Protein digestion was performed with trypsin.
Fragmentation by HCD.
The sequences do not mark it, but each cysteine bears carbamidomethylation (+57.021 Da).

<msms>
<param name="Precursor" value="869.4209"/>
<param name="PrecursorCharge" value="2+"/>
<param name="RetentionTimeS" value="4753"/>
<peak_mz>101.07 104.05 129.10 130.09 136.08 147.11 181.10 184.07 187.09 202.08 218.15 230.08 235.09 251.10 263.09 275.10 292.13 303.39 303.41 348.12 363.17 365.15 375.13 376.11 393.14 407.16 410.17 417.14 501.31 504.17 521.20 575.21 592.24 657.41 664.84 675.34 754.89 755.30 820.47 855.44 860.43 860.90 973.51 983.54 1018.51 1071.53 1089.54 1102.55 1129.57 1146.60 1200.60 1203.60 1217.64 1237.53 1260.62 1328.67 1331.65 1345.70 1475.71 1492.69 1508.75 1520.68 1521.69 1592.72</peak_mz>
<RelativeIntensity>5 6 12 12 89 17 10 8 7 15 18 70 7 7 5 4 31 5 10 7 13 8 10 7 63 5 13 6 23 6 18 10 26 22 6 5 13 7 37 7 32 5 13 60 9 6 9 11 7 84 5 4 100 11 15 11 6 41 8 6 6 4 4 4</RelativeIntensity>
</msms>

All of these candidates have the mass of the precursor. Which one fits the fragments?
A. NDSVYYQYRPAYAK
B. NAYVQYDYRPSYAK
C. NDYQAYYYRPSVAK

Answer: C, NDYQAYYYRPSVAK. Series b and y, matched ions: 6 for A, 3 for B and 18 for C.

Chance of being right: 99%
Matched peaks:
| m/z | ion |
|---|---|
| 101.07 | imm(Q) |
| 129.10 | y1-H2O |
| 130.09 | y1-NH3 |
| 136.08 | imm(Y) |
| 147.11 | y1 |
| 202.08 | a2 |
| 218.15 | y2 |
| 230.08 | b2 |
| 292.13 | int(YQ) |
| 363.17 | int(YQA) |
| 365.15 | a3 |
| 375.13 | b3-H2O |
| 376.11 | b3-NH3 |
| 393.14 | b3 |
| 407.16 | int(DYQ) |
| 501.31 | y5 |
| 504.17 | b4-NH3 |
| 521.20 | b4 |
| 575.21 | b5-NH3 |
| 592.24 | b5 |
| 657.41 | y6 |
| 664.84 | y11-NH3++ |
| 754.89 | y12++ |
| 755.30 | b6 |
| 820.47 | y7 |
| 860.90 | precursor-NH3++ |
| 983.54 | y8 |
| 1129.57 | y9-NH3 |
| 1146.60 | y9 |
| 1200.60 | y10-NH3 |
| 1217.64 | y10 |
| 1237.53 | b9 |
| 1328.67 | y11-NH3 |
| 1345.70 | y11 |
| 1492.69 | a12 |
| 1508.75 | y12 |
| 1520.68 | b12 |
| 1521.69 | b12 M+1 |